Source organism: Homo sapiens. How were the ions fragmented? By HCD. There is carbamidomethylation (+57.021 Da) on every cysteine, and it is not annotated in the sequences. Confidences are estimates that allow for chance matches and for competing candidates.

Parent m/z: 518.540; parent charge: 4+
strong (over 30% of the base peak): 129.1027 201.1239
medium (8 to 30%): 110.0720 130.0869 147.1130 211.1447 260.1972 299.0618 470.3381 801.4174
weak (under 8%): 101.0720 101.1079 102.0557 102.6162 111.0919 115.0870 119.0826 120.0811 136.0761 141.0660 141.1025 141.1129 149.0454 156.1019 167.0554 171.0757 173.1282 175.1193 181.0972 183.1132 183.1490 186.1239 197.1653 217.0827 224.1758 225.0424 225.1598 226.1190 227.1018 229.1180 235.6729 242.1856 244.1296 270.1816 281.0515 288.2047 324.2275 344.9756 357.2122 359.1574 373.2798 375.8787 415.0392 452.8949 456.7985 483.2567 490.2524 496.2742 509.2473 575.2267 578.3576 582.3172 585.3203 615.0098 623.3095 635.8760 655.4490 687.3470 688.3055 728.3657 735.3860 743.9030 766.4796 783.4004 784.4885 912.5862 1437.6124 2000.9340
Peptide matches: {"DIKLDSEDKDKEGKPLLK": "very strong, 99%"}
Modified residues: none
Intensity explained: 65%
Taxon: Homo sapiens
Precursor neutral mass: 2070.131 Da
Assignments: K immonium 101.1079 | E immonium 102.0557 | y1-H2O 129.1027 | y1-NH3 130.0869 | y1 147.1130 | a2 201.1239 | b2 229.1180 | y4++ 235.6729 | y2-H2O 242.1856 | y2 260.1972 | int PLL 324.2275 | b3 357.2122 | int DKD 359.1574 | y3 373.2798 | y8++ 456.7985 | y4 470.3381 | y13+++ 496.2742 | y10++ 578.3576 | b5 585.3203 | y16+++ 615.0098 | y11++ 635.8760 | y6 655.4490 | y13-NH3++ 735.3860 | y13++ 743.9030 | y7-H2O 766.4796 | b7-H2O 783.4004 | y7 784.4885 | b14++ 801.4174 | y8 912.5862